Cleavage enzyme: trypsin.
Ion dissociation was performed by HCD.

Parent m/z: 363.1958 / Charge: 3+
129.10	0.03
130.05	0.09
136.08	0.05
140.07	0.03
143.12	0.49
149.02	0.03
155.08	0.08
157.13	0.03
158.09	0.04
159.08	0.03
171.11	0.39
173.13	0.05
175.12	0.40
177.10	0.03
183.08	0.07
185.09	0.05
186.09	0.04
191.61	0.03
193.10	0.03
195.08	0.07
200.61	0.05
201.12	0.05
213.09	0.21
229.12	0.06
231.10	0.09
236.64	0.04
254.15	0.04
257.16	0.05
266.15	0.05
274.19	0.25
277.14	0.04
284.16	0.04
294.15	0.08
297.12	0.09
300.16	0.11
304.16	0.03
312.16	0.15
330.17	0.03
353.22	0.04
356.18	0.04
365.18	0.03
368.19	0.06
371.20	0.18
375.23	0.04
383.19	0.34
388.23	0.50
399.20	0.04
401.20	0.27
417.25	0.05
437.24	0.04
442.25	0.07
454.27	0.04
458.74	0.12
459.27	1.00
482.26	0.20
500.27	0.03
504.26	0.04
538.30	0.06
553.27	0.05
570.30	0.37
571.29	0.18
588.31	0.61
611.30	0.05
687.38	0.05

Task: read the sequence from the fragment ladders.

The uncharged mass of the precursor at m/z 363.1958 (3+) is 1086.566 Da.

The y ladder begins at 19.018 (water plus a proton) and is read from the C-terminus:
y1 175.12: +156.10 = R
y2 274.19: +99.07 = V
y3 388.23: +114.04 = N
y4 459.27: +71.04 = A
y5 588.31: +129.04 = E
y6 687.38: +99.07 = V
Remaining mass between the last y ion and MH+: 400.19 = an open gap

b series, N-terminal end first, starting from the mass of a proton (1.007):
b2 171.11: +170.10 = a gap that may be A + V, or G + L/I (this step gives no order)
b3 300.16: +129.05 = E
b4 401.20: +101.04 = T
b5 500.27: +99.07 = V

What the steps support is [gap 170.10]ETVEANVR; they leave the rest open.

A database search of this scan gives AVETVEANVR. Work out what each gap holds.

170.10 = AV (calculated 170.106)
The peptide's calculated mass is 1086.567 Da.

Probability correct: 99%
Peaks accounted for:
143.12 → a2+
158.09 → y1-NH3+
171.11 → b2+
173.13 → internal TV-CO
175.12 → y1+
186.09 → internal AN
201.12 → internal TV
213.09 → internal ET-H2O
229.12 → internal VE
231.10 → internal ET
257.16 → y2-NH3+
274.19 → y2+
300.16 → b3+
312.16 → internal VET-H2O
330.17 → internal VET
371.20 → y3-NH3+
383.19 → b4-H2O+
388.23 → y3+
401.20 → b4+
442.25 → y4-NH3+
459.27 → y4+
482.26 → b5-H2O+
500.27 → b5+
570.30 → y5-H2O+
588.31 → y5+
611.30 → b6-H2O+
687.38 → y6+